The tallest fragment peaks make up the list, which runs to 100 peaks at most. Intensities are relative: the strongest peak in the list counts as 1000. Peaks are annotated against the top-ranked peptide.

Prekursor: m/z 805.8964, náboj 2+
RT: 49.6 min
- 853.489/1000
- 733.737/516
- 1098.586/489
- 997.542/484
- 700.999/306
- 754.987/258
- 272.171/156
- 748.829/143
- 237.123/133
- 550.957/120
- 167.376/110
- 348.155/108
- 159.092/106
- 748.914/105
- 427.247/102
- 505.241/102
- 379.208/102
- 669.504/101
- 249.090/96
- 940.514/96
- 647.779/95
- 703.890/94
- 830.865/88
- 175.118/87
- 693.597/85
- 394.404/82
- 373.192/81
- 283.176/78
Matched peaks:
m/z 175.118: y1
m/z 237.123: a2
m/z 249.090: internal TM[Oxidation]
m/z 272.171: y2
m/z 348.155: b3-18
m/z 427.247: y9(2+)
m/z 853.489: y9
m/z 940.514: y10
m/z 997.542: y11
m/z 1098.586: y12
Candidates:
* TYTM[Oxidation]TGSPGSGGLLPR 90%
Formula: C68H111N19O24S
Precursor error: +0.8 ppm
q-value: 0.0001
Protein: Kinesin-like protein KIF23 (Kif23, E9Q5G3)
Position in protein: 119-134
Residues the ladder does not order: T1-M4, P8-L14

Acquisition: The specimen is from Mus musculus. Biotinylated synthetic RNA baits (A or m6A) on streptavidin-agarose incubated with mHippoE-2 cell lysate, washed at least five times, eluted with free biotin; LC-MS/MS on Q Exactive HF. Experimental condition: strain: mHippoE-2; material: hippocampal cell line lysate; extract: RNA pulldown, streptavidin-agarose, biotin elution. The protease here was trypsin. Acquired on Q Exactive HF.